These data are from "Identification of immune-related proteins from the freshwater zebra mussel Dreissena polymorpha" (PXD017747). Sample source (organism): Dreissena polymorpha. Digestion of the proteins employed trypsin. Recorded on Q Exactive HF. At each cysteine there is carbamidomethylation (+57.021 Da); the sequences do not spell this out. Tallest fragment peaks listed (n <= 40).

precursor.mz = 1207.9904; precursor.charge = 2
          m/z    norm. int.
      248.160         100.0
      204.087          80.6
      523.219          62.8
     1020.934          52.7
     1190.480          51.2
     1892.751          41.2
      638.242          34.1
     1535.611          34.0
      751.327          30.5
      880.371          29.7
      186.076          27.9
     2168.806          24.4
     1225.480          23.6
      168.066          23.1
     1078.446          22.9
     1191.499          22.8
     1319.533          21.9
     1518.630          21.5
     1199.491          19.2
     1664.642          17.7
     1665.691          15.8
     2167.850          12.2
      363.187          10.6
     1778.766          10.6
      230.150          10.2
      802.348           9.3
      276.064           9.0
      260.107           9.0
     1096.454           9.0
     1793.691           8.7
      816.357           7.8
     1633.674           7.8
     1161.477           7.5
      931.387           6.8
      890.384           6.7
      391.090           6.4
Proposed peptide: VCN[Deamidated]GVRDCLDETDELDCDTK
Chance of being right: 0.98
Alternative assignments: none close
PTMs: deamidation on N3
Theoretical neutral mass: 2413.9672 Da
Mass error: -0.4 ppm
Matched intensity: 69%
Bond coverage: 11 of 19
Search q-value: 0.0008
Peaks accounted for: y(2) = 248.160; y(4) = 523.219; y(17)^2 = 1020.934; b(10) = 1190.480; b(16) = 1892.751; y(5) = 638.242; b(13) = 1535.611; y(6) = 751.327; y(7) = 880.371; y(10) = 1225.480; y(18)^2 = 1078.446; b(11) = 1319.533; prec-17^2 = 1199.491; b(14) = 1664.642; b(18) = 2167.850; y(3) = 363.187; y(2)-18 = 230.150; b(7) = 802.348; int(CN[Deamidated]) = 276.064; b(2) = 260.107; y(9) = 1096.454; int(DCD) = 391.090